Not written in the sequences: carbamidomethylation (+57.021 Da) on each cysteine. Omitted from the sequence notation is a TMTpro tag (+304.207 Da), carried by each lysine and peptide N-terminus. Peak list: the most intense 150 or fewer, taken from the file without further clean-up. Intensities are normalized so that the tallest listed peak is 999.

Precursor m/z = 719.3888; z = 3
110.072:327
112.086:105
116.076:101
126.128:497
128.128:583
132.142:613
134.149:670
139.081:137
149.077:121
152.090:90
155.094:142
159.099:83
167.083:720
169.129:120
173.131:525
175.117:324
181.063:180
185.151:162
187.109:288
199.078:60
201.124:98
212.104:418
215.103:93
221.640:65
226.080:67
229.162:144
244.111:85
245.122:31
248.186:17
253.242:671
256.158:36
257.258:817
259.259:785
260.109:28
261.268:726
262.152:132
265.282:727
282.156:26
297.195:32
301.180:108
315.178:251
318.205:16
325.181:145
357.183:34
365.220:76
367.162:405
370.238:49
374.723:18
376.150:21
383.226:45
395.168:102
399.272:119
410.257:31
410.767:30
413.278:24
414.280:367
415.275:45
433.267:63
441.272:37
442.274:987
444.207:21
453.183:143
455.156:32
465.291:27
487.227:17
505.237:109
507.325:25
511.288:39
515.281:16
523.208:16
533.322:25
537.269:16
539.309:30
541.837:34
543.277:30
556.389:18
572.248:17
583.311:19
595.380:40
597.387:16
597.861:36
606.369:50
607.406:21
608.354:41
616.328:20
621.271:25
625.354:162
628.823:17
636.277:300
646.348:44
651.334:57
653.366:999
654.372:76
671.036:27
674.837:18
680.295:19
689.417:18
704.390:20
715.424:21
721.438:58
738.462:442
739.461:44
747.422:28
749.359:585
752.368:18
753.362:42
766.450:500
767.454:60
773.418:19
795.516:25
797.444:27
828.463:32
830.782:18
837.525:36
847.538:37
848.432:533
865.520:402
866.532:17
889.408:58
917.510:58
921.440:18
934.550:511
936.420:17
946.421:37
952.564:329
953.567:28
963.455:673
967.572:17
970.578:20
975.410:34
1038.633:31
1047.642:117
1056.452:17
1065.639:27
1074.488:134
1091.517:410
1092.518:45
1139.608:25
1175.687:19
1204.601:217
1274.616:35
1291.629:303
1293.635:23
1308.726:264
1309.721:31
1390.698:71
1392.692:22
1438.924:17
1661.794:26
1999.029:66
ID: HPNIVSLQDVLMQDSR
How sure: 99%
Other candidates: none
Formula: C86[13C]7H155N25[15N]2O29S | Error: +3.0 ppm | Cleavages seen: 13 of 15 | Species: Cricetulus griseus
Interpreted peaks:
| m/z | ion |
|---|---|
| 175.117 | y1 |
| 262.152 | y2 |
| 505.237 | y4 |
| 636.277 | y5 |
| 749.359 | y6 |
| 848.432 | y7 |
| 963.455 | y8 |
| 1091.517 | y9 |
| 1204.601 | y10 |
| 1291.629 | y11 |
| 1390.698 | y12 |
| 442.274 | b1 |
| 221.640 | b1++ |
| 653.366 | b3 |
| 766.450 | b4 |
| 865.520 | b5 |
| 433.267 | b5++ |
| 952.564 | b6 |
| 1065.639 | b7 |
| 533.322 | b7++ |
| 1308.726 | b9 |
| 704.390 | b10++ |
| 245.122 | y2-NH3 |
| 487.227 | y4-H2O |
| 946.421 | y8-NH3 |
| 1074.488 | y9-NH3 |
| 1274.616 | y11-NH3 |
| 374.723 | b4-H2O++ |
| 934.550 | b6-H2O |
| 1175.687 | b8-H2O |
| 646.348 | b9-NH3++ |
| 414.280 | a1 |
| 738.462 | a4 |
| 837.525 | a5 |
| 187.109 | int VS |
| 201.124 | int SL |
| 212.104 | int PN |
| 215.103 | int DV |
| 260.109 | int MQ |
| 413.278 | int IVSL |
| 444.207 | int SLQD |
| 511.288 | int PNIVS |
| 110.072 | imm(H) |
| 112.086 | imm(R-NH3) |
| 126.128 | reporter |
| 128.128 | reporter |
| 132.142 | reporter |
| 134.149 | reporter |
| 654.372 | b3 isotope |
| 739.461 | a4 isotope |
| 767.454 | b4 isotope |
| 953.567 | b6 isotope |
| 1092.518 | y9 isotope |
| 1309.721 | b9 isotope |

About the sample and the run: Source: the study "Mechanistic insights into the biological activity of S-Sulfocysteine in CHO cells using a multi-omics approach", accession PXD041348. The material is from Cricetulus griseus. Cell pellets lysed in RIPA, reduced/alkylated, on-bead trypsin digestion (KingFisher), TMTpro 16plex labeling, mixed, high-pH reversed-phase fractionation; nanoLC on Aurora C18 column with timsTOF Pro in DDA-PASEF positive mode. Conditions of this sample: run type: fraction series; strain: CHO-K1 GS; material: cells; extract: tryptic peptides, high pH reversed-phase fraction; fraction: fraction 3. The protease here was trypsin. The measurements were made on timsTOF Pro.